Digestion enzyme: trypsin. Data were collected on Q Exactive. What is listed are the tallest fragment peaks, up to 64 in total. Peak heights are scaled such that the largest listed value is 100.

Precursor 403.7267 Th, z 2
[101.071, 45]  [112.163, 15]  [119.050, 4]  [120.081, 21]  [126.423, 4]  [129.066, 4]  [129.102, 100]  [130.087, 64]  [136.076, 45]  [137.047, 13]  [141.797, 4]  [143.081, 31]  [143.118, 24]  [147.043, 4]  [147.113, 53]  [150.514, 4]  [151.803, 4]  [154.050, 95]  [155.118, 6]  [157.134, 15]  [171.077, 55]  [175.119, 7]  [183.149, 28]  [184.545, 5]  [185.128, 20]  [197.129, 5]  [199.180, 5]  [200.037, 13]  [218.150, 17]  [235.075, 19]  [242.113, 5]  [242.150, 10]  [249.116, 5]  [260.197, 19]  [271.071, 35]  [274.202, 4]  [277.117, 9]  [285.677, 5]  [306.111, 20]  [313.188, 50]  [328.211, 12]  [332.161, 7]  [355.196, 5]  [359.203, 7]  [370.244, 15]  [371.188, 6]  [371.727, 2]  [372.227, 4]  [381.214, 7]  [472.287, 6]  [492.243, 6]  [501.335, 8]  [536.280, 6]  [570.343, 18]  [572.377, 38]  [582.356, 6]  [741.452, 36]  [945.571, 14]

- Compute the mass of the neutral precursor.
  The value is 805.439 Da, the product of (m/z − 1.00728) and 2.

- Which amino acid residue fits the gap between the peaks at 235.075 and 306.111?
  A gap of 71.036 fits alanine (A), residue mass 71.037.

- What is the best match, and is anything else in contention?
  SM[Oxidation]ALQIK (90%)

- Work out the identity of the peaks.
  * 147.113 = y1
* 260.197 = y2
* 501.335 = y4
* 572.377 = y5
* 235.075 = b2
* 306.111 = b3
* 129.102 = y1-H2O
* 130.087 = y1-NH3
* 370.244 = y3-H2O
* 171.077 = b2-CH4SO
* 242.113 = b3-CH4SO
* 355.196 = b4-CH4SO
* 371.727 = precursor-CH4SO++
* 313.188 = int. ALQ
* 332.161 = int. M[Oxidation]AL
* 101.071 = immonium Q

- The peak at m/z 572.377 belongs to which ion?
  Ion y5 is the peak at m/z 572.377: the last 5 residues (ALQIK), charge 1+.

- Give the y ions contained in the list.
  y1, y2, y4 and y5.